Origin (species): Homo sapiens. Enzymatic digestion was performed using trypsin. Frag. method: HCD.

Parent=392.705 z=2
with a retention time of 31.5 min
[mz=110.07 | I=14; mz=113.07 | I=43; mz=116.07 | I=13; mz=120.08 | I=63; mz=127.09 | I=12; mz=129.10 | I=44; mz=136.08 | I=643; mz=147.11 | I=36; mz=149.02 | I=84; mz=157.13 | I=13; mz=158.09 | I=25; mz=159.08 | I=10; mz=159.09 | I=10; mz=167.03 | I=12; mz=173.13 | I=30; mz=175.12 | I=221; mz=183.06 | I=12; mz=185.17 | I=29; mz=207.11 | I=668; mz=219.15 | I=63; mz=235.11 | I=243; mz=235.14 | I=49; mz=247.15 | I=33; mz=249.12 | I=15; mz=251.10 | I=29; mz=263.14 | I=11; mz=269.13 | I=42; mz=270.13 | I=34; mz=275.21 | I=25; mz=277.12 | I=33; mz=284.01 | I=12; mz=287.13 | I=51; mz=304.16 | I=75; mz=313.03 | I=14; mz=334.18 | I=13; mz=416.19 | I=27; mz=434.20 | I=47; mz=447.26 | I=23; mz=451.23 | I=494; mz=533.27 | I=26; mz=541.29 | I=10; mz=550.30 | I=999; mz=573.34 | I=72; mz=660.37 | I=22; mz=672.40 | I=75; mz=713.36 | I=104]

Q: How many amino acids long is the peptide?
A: 6 residues.

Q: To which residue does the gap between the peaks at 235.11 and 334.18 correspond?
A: The separation is 99.07, consistent with valine (V) at residue mass 99.07.

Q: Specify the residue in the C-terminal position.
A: Arginine, symbol R.

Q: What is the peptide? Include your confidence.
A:
  AYVFER (secure, 99%)

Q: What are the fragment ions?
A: y4 550.30, a2 207.11, imm. Y 136.08, y3 451.23, b2 235.11, y1 175.12, y5 713.36, y2 304.16, imm. F 120.08, VF-CO internal 219.15, y2-NH3 287.13, YV-CO internal 235.14, y3-NH3 434.20, VF internal 247.15, FE internal 277.12, y4-NH3 533.27, y1-NH3 158.09, FE-CO internal 249.12, b3 334.18, YV internal 263.14

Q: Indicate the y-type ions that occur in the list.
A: y1, y2, y3, y4 and y5.